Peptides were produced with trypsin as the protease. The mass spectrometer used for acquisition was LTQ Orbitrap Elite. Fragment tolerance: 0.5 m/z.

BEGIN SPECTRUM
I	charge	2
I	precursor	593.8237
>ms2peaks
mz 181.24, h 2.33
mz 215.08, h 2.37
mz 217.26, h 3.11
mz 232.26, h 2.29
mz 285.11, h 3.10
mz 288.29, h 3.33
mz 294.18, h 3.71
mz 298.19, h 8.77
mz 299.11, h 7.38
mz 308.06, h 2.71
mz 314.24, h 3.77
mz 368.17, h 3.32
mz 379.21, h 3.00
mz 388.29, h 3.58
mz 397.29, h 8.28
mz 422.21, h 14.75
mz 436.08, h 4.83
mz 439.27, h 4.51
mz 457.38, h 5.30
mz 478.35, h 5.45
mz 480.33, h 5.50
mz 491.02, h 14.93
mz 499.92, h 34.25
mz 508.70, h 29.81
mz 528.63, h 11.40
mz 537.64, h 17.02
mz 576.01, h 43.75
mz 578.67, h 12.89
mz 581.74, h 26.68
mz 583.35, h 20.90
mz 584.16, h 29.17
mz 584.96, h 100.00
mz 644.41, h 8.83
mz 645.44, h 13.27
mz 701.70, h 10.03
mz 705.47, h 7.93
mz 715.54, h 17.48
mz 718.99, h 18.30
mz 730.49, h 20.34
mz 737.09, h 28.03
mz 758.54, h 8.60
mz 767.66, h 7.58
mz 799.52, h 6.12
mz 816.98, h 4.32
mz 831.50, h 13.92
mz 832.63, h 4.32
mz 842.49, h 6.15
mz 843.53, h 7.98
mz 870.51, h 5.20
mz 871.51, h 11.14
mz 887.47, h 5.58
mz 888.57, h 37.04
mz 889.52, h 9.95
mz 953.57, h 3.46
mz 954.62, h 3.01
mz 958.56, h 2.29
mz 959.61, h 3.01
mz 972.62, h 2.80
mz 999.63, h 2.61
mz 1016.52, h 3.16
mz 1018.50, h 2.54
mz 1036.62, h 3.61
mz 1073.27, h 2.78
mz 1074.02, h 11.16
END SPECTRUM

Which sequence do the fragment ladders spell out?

Since the precursor at m/z 593.8237 has charge 2+, its neutral mass is 1185.633 Da.

y-ion series, C-terminus onward, starting at 19.018 (water plus a proton):
y? 298.19: +279.17 = a stretch of undetermined residues
y? 397.29: +99.10 = V
y? 583.35: +186.06 = a gap that may be W, or A + D, or E + G, or S + V (this step gives no order)
y? 730.49: +147.14 = F
y? 831.50: +101.01 = T
y? 888.57: +57.07 = G
y? 1016.52: +127.95 = K/Q
How far from the last y ion to MH+? 170.12 = a gap that may be A + V, or G + L/I (this step gives no order)

b series (read from the N-terminus; start 1.007, a proton):
b? 457.38: +456.37 = a stretch of undetermined residues
b? 889.52: +432.14 = a stretch of undetermined residues
b? 1036.62: +147.10 = F
From the final b ion to the whole peptide (MH+ minus water): 132.01 = a stretch of undetermined residues

So far the sequence reads <170.12>(K/Q)GTF<186.06>VF<132.01>, with masses in place of the unread parts.

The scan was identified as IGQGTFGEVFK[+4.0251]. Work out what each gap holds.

170.12 = IG (calculated 170.106)
186.06 = GE (calculated 186.064)
132.01 = K[+4.0251] (calculated 132.120)
Calculated mass 1185.633 Da; observed 1185.633 Da.

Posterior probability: 99%
Fragment assignments: 298.19 y2+; 397.29 y3+; 583.35 y5+; 730.49 y6+; 831.50 y7+; 888.57 y8+; 1016.52 y9+; 537.64 y10++; 457.38 b5+; 889.52 b9+; 1036.62 b10+; 870.51 y8-H2O+; 999.63 y9-NH3+; 499.92 y9-H2O++; 439.27 b5-H2O+; 644.41 b7-NH3+; 1018.50 b10-H2O+; 871.51 b9-H2O+ or y8-NH3+; 584.96 prec-H2O++; 832.63 y7+ M+1